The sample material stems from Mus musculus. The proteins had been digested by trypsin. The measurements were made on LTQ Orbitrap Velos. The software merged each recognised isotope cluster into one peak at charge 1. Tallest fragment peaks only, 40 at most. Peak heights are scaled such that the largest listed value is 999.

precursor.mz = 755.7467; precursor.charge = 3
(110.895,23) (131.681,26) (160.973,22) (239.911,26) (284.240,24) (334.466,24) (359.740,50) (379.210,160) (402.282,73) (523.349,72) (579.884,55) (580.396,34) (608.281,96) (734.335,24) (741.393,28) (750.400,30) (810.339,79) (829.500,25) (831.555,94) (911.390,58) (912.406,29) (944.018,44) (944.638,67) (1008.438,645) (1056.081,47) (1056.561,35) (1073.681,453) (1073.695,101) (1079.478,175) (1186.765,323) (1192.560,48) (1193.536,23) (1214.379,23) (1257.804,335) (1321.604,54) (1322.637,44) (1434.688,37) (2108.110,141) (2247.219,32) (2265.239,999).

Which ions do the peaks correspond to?
2265.239 is precursor | 1008.438 is y9 | 1073.681 is b5 | 1257.804 is b7 | 1186.765 is b6 | 1079.478 is y10 | 379.210 is y3 | 608.281 is y5 | 831.555 is b3 | 810.339 is y7 | 944.638 is b4 | 911.390 is y8 | 1321.604 is y12 | 359.740 is b2(2+) | 1192.560 is y11 | 944.018 is b13(2+) | 1434.688 is y13

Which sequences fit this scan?
[+229.1629]-K[+229.1629]MILEIAPTSDNDFGR, 99%

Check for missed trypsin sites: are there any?
Yes: after K1 (1 in all).